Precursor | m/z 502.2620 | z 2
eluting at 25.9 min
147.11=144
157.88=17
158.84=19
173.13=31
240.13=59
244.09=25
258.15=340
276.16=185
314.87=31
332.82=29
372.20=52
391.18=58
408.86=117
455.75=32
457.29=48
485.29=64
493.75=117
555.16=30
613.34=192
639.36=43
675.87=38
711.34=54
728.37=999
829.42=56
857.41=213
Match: RNTIQDEK
ID confidence: almost certain
Explained intensity: 85%
Backbone bonds with an ion: 5 of 7
Peptide ends: one end was not made by the enzyme
Order not shown by the fragments: R1-T3
Ion assignments: 147.11: y1 | 244.09: internal QD | 258.15: y2-H2O | 276.16: y2 | 372.20: b3 | 391.18: y3 | 457.29: a4 | 485.29: b4 | 493.75: p-NH3++ | 613.34: b5 | 711.34: b6-NH3 | 728.37: b6 | 829.42: y7-H2O | 857.41: b7

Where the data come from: Species: Arabidopsis thaliana. The study maps the protein interaction landscape of the plant SnRK1 kinase complex in Arabidopsis. This part holds affinity purification–mass spectrometry runs of GSrhino-tagged SnRK1 subunits and interactors, expressed in cell cultures or seedlings, with some experiments using DSP cross-linking or digitonin. Proteins were digested with trypsin.